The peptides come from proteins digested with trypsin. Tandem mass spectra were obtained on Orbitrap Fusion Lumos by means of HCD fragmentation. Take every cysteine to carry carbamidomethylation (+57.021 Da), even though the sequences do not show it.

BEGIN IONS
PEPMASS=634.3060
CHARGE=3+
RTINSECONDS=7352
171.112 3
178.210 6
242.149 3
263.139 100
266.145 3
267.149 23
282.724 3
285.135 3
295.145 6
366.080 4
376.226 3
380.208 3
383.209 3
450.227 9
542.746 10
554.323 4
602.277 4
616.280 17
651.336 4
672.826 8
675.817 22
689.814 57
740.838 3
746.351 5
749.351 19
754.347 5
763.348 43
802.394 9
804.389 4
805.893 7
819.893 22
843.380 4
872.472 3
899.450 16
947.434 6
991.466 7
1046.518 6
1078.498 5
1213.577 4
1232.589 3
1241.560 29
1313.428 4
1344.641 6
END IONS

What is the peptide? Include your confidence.
FFAREPQDSYHFLPF
Chance of being right: 0.99

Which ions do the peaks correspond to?
y2+: 263.139
y3+: 376.226
b2+: 295.145
b8+: 991.466
b9+: 1078.498
b10+: 1241.560
b11++: 689.814
b12++: 763.348
b13++: 819.893
b12-H2O++: 754.347
a2+: 267.149
int(HF): 285.135

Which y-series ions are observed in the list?
y2 and y3.

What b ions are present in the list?
b2, b8, b9, b10, b11, b12 and b13.

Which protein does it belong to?
Clusterin (CLU, A0A5F7ZJ02), residues 235 to 249.

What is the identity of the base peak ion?
What appears at m/z 263.139 is y2+, namely the last 2 residues (PF), charge 1+.